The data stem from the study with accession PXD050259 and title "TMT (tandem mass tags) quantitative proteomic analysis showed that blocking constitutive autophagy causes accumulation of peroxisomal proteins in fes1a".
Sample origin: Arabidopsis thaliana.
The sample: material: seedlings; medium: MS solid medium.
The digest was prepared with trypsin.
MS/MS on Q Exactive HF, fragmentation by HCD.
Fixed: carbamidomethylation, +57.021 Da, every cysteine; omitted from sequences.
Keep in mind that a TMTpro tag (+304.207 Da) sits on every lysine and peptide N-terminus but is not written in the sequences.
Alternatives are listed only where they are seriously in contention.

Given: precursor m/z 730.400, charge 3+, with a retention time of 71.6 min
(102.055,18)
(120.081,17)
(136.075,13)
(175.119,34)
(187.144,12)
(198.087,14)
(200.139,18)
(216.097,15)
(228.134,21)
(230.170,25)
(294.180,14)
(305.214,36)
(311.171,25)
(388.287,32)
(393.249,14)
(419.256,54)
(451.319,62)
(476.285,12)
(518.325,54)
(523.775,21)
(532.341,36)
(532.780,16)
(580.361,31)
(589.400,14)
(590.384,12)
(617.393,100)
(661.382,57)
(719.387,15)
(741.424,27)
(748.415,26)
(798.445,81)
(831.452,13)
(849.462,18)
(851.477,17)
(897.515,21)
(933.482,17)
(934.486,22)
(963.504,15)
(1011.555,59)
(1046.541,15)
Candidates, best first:
  NLESTNTINVGPNLLER via the M+1 peak, probability 80%
  NLESTNTIDVGPNLLER, probability 10%
Different peptides fit this precursor.
Observed mass: 2188.178 Da (M+1 peak)
Fragment ions for the first candidate:
102.055  imm E
175.119  y1
198.087  internal TN-H2O
200.139  internal IN-CO
216.097  internal TN
228.134  internal IN
305.214  tag ion
419.256  b1
532.341  b2
661.382  b3
741.424  y6
748.415  b4
798.445  y7
831.452  b5-H2O
849.462  b5
897.515  y8
963.504  b6
1011.555  y9
1046.541  b7-H2O